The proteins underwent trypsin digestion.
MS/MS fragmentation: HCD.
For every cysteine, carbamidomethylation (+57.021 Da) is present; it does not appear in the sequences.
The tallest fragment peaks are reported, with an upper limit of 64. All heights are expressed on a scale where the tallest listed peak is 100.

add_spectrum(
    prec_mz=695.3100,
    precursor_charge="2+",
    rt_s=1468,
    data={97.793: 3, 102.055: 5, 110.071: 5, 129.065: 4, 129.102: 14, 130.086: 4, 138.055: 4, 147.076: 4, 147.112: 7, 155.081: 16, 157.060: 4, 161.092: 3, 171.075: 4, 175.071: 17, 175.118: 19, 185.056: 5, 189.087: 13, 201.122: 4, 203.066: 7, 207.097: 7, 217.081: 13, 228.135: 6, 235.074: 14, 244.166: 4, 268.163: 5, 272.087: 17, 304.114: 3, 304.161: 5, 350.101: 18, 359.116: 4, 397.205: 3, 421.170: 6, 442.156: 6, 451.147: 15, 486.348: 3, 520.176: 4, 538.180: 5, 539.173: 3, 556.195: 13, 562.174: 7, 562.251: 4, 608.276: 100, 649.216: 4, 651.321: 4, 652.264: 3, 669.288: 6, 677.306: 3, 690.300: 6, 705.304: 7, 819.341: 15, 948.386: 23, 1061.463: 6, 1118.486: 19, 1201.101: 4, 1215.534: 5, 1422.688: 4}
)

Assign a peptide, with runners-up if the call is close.
SSPGLEEQEEER (high, 99%)

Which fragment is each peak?
E immonium 102.055, a2 147.076, int. PG 155.081, b2-H2O 157.060, b2 175.071, y1 175.118, int. PGL 268.163, y2 304.161, int. PGLE 397.205, y4 562.251, y10²⁺ 608.276, y5 690.300, y6 819.341, y7 948.386, y8 1061.463, y9 1118.486, y10 1215.534

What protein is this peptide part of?
Immunoglobulin superfamily member 3 (IGSF3, O75054), residues 1002 to 1013.

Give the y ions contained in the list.
y1, y2, y4, y5, y6, y7, y8, y9 and y10.